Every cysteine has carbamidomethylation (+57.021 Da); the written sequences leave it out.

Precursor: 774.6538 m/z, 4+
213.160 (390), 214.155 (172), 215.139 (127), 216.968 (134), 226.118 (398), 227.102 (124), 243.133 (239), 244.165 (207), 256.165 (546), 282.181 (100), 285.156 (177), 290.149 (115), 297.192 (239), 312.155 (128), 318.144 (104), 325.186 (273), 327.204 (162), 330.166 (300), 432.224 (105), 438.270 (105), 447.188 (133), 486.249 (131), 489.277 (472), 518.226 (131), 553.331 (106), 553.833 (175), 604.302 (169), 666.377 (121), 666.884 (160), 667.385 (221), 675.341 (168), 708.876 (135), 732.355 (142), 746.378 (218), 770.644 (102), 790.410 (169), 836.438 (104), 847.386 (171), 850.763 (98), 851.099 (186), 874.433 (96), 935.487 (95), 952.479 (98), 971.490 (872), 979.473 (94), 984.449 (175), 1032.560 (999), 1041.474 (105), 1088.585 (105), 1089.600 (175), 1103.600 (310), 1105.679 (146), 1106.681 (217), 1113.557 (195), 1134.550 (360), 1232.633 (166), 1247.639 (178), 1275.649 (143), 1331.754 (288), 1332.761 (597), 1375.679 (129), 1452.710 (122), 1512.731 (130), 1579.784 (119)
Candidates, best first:
1. QIFGVHGFGDFRVPSLILQHDNNDLTR (60%)
Measured neutral mass: 3094.586 Da
Ion assignments: a2 = 214.16, y10-18^2 = 604.30, y6 = 732.36, y7 = 847.39, y22^3 = 851.10, y8 = 984.45, b10-17 = 1041.47, b26-17^2 = 1452.71

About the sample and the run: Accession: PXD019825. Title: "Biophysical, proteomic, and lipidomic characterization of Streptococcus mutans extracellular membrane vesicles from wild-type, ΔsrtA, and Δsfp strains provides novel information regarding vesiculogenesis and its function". The sample was obtained from Streptococcus mutans serotype C. Experimental condition: material: cytoplasmic membrane; medium: Terleckyj defined medium; genotype: srtA deletion. The peptides result from digestion with trypsin. Tandem mass spectra were obtained on Q Exactive HF.